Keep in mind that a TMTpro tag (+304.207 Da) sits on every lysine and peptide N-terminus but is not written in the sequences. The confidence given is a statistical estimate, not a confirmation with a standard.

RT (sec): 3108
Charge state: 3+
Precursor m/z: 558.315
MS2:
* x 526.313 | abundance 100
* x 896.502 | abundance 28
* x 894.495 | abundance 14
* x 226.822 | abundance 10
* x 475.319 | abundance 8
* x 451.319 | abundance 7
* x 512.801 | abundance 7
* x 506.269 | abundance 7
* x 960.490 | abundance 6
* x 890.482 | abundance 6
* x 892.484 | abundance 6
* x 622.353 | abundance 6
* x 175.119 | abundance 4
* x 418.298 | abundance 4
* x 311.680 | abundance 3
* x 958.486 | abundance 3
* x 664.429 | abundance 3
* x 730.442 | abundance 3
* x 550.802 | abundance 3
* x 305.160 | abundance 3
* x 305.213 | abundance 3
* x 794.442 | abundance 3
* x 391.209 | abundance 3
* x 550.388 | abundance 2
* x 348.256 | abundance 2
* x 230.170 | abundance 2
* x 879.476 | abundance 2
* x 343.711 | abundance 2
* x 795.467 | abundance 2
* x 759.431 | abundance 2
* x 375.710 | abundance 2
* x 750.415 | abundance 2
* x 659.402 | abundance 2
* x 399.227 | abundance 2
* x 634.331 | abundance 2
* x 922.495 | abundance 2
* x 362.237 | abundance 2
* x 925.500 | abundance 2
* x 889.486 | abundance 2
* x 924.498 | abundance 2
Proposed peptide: GIM[Oxidation]QQMNVK
Estimated probability: 90%
Other possibilities: none close
Mods: oxidation on M3
Peak annotations: 451.319 [y1], 550.388 [y2], 664.429 [y3], 795.467 [y4], 362.237 [b1], 475.319 [b2], 622.353 [b3], 750.415 [b4], 305.213 [intact tag]

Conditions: The protease used was trypsin. The data come from Orbitrap Fusion Lumos.